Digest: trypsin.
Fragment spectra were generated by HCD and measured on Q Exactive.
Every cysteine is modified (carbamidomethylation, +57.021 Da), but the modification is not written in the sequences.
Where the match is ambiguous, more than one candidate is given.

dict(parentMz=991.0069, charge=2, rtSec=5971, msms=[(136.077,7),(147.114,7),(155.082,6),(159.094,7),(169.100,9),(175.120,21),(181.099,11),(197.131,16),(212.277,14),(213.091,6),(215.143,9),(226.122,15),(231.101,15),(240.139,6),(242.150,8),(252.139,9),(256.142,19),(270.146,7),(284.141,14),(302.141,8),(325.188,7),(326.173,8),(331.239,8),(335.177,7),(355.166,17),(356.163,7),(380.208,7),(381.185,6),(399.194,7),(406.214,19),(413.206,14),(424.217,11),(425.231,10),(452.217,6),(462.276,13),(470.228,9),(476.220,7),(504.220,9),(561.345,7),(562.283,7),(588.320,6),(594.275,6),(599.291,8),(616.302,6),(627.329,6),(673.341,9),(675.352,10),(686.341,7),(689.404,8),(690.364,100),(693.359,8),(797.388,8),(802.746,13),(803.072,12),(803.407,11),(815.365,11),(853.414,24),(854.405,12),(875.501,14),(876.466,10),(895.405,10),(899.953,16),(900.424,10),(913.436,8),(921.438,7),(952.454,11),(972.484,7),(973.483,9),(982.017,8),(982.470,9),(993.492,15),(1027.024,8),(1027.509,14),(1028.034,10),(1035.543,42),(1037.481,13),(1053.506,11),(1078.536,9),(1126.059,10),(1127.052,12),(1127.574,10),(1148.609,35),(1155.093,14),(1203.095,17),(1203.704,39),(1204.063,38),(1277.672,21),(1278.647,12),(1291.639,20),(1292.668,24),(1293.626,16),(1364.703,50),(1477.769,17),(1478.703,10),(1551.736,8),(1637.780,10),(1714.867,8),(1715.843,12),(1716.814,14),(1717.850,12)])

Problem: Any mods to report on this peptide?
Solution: No modification to report.

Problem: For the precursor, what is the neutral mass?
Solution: With 1.00728 as the proton mass, (m/z − 1.00728) × 2 = 1979.999 Da.

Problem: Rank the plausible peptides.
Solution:
#1 ITECLSELCSVQVMALK (99%)

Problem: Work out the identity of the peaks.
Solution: {"y1": 147.11, "y3": 331.24, "y4": 462.28, "y5": 561.35, "y6": 689.40, "y8": 875.50, "y9": 1035.54, "y10": 1148.61, "y11": 1277.67, "y12": 1364.70, "y13": 1477.77, "y14": 1637.78, "b2": 215.14, "b4": 504.22, "b2-H2O": 197.13, "b3-H2O": 326.17, "b5-H2O": 599.29, "b7-H2O": 815.37, "a4": 476.22, "p-NH3²⁺": 982.47}

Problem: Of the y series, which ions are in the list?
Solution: y1, y3, y4, y5, y6, y8, y9, y10, y11, y12, y13 and y14.